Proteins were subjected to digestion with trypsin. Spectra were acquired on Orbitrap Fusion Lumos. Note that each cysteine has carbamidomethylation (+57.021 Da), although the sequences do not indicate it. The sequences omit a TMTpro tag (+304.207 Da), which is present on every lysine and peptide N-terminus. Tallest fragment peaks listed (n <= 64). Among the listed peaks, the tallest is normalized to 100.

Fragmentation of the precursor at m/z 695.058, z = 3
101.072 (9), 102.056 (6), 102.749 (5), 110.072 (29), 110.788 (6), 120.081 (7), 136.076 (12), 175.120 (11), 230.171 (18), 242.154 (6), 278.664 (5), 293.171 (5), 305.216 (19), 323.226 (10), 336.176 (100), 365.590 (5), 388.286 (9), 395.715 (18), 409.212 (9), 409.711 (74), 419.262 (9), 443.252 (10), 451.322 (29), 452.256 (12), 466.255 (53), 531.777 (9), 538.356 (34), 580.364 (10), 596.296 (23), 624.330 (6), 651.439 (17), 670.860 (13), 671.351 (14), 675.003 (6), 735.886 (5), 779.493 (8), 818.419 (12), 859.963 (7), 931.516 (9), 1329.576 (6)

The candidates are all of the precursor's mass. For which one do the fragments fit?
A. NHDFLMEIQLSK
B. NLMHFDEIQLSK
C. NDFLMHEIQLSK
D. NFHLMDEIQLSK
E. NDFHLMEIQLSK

A, peptide NHDFLMEIQLSK.

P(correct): 0.99
Annotation:
| m/z | ion |
|---|---|
| 451.322 | y(1) |
| 538.356 | y(2) |
| 651.439 | y(3) |
| 779.493 | y(4) |
| 419.262 | b(1) |
| 278.664 | b(2) 2+ |
| 671.351 | b(3) |
| 336.176 | b(3) 2+ |
| 818.419 | b(4) |
| 409.711 | b(4) 2+ |
| 931.516 | b(5) |
| 466.255 | b(5) 2+ |
| 531.777 | b(6) 2+ |
| 596.296 | b(7) 2+ |
| 242.154 | internal IQ |
| 101.072 | imm. Q |
| 102.056 | imm. E |
| 110.072 | imm. H |
| 120.081 | imm. F |
| 305.216 | tag ion |